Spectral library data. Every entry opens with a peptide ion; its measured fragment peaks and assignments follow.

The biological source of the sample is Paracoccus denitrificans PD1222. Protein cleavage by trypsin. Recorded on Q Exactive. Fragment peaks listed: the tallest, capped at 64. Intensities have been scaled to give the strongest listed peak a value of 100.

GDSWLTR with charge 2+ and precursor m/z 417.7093
60.045 = 15 "imm S" | 66.575 = 8 | 70.030 = 5 | 70.066 = 15 | 72.082 = 23
84.045 = 8 | 84.082 = 5 | 86.097 = 48 "imm L/I" | 88.040 = 3 "imm D" | 101.072 = 18
102.056 = 4 | 110.072 = 4 | 112.088 = 3 "imm R-NH3" | 115.051 = 3 | 115.087 = 3
120.081 = 100 | 127.051 = 20 | 129.102 = 8 | 130.065 = 4 | 130.086 = 4
132.081 = 3 | 136.076 = 5 | 143.118 = 3 | 145.061 = 12 "a2" | 147.113 = 9
158.093 = 5 "y1-NH3" | 159.091 = 19 "imm W" | 173.056 = 14 "b2" | 174.056 = 4 | 175.119 = 36 "y1"
183.113 = 3 | 187.087 = 4 | 191.118 = 24 | 200.103 = 7 | 215.139 = 8
219.113 = 8 | 228.134 = 4 | 233.165 = 5 | 243.134 = 6 | 246.124 = 12
259.140 = 3 "y2-NH3" | 262.152 = 3 | 274.119 = 9 | 276.167 = 22 "y2" | 279.660 = 5
288.202 = 3 | 299.189 = 3 | 308.166 = 3 | 316.162 = 3 | 317.218 = 6
385.256 = 4 | 388.254 = 8 | 389.251 = 52 "y3" | 400.157 = 8 | 473.246 = 3
487.326 = 6 | 574.318 = 3 | 575.330 = 17 "y4" | 597.371 = 3 | 598.358 = 6
615.384 = 8 | 662.361 = 15 "y5" | 686.421 = 9 | 687.415 = 3
Confidence in the match: 98%